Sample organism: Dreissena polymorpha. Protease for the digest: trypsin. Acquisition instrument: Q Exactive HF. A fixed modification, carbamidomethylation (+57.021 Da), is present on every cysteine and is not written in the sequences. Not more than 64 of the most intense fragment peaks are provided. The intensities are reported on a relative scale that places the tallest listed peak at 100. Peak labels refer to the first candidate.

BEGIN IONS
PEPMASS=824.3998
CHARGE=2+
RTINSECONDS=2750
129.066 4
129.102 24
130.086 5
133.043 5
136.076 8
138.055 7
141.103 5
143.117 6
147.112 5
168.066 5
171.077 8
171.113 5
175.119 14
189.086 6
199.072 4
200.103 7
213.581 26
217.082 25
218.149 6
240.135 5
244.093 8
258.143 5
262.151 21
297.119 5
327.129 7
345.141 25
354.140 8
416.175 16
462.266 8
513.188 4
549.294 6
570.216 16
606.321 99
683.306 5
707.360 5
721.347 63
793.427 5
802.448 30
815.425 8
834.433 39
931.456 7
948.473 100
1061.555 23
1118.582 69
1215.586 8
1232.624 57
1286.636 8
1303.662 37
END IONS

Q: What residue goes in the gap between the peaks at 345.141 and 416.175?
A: Difference 71.034, in line with alanine (A) (residue mass 71.037).

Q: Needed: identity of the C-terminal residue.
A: That is arginine (R).

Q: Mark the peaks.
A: y1 at 175.12; y2 at 262.15; y4 at 462.27; y5 at 549.29; y6 at 606.32; y7 at 721.35; y8 at 834.43; y9 at 948.47; y10 at 1061.56; y11 at 1118.58; y12 at 1232.62; y13 at 1303.66; b2 at 217.08; b3 at 345.14; b4 at 416.18; y9-17 at 931.46; y12-17 at 1215.59; y13-17 at 1286.64; y14-18^2 at 707.36; b2-18 at 199.07; b3-18 at 327.13; b5-17 at 513.19; b6-17 at 570.22; b7-17 at 683.31; a2 at 189.09; GL-28 internal at 143.12; GL internal at 171.11; QA internal at 200.10; DQ internal at 244.09

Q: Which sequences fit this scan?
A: TDQANGLNIDGSTVSR
Estimated confidence: 99%

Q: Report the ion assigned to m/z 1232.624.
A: The signal at m/z 1232.624 corresponds to y12, namely the last 12 residues (NGLNIDGSTVSR), charge 1+.

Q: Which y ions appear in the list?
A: y1, y2, y4, y5, y6, y7, y8, y9, y10, y11, y12 and y13.

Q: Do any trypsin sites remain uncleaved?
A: None were missed.